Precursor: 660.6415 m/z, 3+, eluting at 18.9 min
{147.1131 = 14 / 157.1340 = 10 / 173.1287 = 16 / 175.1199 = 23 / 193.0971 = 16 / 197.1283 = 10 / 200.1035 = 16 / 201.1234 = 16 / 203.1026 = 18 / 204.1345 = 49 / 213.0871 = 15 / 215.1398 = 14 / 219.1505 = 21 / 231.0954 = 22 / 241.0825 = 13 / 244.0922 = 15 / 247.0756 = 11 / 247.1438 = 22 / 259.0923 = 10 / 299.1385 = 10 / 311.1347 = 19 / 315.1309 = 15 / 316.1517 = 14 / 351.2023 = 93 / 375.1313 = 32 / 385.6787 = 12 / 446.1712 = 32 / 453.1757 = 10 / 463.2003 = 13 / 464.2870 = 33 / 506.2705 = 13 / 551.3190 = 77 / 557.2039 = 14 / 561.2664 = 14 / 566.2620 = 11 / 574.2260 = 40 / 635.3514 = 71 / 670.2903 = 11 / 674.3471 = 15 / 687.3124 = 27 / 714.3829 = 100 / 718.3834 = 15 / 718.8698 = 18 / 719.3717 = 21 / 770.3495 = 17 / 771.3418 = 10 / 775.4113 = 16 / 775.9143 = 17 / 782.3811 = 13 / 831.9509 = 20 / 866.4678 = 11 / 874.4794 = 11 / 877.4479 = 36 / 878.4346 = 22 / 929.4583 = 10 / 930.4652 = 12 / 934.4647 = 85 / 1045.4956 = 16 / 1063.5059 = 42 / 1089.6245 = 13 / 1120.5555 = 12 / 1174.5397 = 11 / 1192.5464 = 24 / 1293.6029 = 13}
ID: MDQAQLTEEGYYSIFGK (confident, 99%)
Elemental formula: C88H130N20O30S
Calculated monoisotopic mass: 1978.8982 Da
Precursor error: +2.2 ppm
Matched intensity: 66%
Bond coverage: 15 of 16
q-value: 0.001
Matched peaks: 147.1131 is y1, 173.1287 is int. SI-CO, 197.1283 is int. LT-H2O, 200.1035 is int. QA, 201.1234 is int. SI, 203.1026 is int. TE-CO, 204.1345 is y2, 213.0871 is int. TE-H2O, 215.1398 is int. LT, 231.0954 is int. TE, 241.0825 is int. EE-H2O, 244.0922 is int. DQ, 247.0756 is b2, 259.0923 is int. EE, 315.1309 is int. DQA, 351.2023 is y3, 375.1313 is b3, 446.1712 is b4, 464.2870 is y4, 551.3190 is y5, 557.2039 is b5-NH3, 574.2260 is b5, 670.2903 is b6-NH3, 687.3124 is b6, 714.3829 is y6, 770.3495 is b7-H2O, 771.3418 is b7-NH3, 877.4479 is y7, 934.4647 is y8, 1045.4956 is y9-H2O, 1063.5059 is y9, 1174.5397 is y10-H2O, 1192.5464 is y10, 1293.6029 is y11

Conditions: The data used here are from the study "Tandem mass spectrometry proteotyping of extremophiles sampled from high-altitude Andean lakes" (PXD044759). Sample details: organism: unclassified Chromatiaceae bacterium; strain: isolate SS13; material: cells. Enzyme: trypsin. Measurements were performed with Q Exactive HF as the instrument.